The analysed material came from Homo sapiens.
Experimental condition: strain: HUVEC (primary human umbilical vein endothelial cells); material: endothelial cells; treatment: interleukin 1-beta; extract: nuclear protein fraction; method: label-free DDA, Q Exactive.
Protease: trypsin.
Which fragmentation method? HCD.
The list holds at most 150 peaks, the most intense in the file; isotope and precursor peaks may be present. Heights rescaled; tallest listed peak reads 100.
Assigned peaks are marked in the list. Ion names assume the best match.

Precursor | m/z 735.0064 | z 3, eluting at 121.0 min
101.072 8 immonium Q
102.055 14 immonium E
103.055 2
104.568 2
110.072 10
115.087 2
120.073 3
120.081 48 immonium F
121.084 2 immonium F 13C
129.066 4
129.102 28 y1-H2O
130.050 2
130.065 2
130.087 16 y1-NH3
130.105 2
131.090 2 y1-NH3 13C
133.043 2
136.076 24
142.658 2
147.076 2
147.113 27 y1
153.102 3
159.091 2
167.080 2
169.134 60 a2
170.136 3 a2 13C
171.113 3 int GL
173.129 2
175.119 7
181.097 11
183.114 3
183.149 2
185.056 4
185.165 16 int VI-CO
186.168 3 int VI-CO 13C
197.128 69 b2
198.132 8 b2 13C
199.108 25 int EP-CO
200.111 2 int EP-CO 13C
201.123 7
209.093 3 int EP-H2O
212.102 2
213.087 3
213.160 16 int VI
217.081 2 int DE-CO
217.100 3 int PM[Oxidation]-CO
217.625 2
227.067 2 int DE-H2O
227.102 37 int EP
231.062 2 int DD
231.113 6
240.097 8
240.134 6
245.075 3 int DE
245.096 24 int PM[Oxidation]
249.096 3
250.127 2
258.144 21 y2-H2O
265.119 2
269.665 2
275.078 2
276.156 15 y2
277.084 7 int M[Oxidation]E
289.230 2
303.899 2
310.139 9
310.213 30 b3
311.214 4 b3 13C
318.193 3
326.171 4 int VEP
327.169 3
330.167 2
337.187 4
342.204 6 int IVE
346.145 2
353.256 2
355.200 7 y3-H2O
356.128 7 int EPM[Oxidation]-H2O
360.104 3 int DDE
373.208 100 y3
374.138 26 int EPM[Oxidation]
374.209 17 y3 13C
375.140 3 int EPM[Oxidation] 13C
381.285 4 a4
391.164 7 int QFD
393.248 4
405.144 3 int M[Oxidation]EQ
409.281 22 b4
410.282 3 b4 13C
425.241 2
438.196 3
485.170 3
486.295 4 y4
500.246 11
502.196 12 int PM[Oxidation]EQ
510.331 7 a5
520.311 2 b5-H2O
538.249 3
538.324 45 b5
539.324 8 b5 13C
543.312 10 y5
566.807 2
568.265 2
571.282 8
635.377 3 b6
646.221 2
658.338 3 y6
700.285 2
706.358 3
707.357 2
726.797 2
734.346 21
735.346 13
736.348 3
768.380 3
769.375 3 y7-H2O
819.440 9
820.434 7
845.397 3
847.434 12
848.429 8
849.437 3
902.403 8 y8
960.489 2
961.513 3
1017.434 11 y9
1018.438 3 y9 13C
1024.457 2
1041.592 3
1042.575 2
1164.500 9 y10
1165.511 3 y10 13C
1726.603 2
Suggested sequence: PVIVEPM[Oxidation]EQFDDEDGLPEK
Confidence: 99%
Error: -2.9 ppm
Backbone bonds with an ion: 14 of 18
Protein's organism: Homo sapiens